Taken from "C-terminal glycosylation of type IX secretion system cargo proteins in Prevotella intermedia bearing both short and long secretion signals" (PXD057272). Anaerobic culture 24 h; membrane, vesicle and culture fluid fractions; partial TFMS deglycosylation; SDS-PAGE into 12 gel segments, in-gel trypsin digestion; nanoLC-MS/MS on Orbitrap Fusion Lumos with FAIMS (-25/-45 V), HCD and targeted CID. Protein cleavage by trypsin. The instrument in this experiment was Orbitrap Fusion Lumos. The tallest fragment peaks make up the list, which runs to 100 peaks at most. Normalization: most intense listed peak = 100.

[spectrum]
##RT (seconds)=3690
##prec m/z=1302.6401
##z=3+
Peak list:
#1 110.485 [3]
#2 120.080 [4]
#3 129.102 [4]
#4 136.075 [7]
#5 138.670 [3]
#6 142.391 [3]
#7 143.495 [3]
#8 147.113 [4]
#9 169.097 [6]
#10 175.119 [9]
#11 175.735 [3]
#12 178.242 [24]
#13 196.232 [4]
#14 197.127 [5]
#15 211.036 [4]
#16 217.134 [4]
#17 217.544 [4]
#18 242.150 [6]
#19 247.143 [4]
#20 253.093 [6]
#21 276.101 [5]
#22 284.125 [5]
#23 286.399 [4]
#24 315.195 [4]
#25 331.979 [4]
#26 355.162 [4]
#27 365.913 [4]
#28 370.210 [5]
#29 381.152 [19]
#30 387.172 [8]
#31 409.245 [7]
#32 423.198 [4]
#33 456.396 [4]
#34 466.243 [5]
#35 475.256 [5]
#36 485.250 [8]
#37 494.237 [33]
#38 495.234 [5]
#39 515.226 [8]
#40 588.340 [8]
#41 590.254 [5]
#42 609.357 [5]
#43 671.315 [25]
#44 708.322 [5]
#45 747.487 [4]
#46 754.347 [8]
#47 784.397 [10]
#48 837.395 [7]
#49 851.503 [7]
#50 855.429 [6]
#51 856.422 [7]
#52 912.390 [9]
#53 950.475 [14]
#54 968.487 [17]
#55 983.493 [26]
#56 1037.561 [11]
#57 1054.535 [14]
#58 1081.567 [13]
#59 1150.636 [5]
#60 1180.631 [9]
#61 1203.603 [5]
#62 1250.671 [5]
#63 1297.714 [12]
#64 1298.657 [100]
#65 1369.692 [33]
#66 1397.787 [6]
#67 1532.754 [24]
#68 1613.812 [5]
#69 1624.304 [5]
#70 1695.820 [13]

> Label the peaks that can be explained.
* 1298.66 = y12
* 1369.69 = y13
* 494.24 = b5
* 983.49 = y9
* 671.32 = y5
* 1532.75 = y14
* 381.15 = b4
* 968.49 = b9
* 1054.54 = y10
* 950.48 = b9-H2O
* 1695.82 = y15
* 1081.57 = b10
* 784.40 = y6
* 1180.63 = b11
* 175.12 = y1
* 754.35 = b7
* 485.25 = y3
* 387.17 = internal PAAM[+15.9949]
* 515.23 = internal PAAM[+15.9949]Q
* 588.34 = internal PYTII
* 136.08 = imm. Y
* 837.40 = b8-H2O
* 169.10 = internal PA
* 855.43 = y7
* 253.09 = b2
* 466.24 = a5
* 276.10 = internal M[+15.9949]Q
* 475.26 = internal LPYT
* 284.13 = internal ADP
* 355.16 = internal AADP
* 120.08 = imm. F

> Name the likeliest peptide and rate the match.
1. DHGALPYTIIVSATAADPAAM[+15.9949]QYYAPFAGAAIGEYFR 0.90
Probably mixed in: LQQGDGGSLEM[+15.9949]TSLNLADASEFEVVFLADNKTVYVK [z=3] - y1 147.11, b2 242.15, b3 370.21, y3 409.25, y5 609.36, y7 851.50, b9 856.42, y9 1037.56, y11 1297.71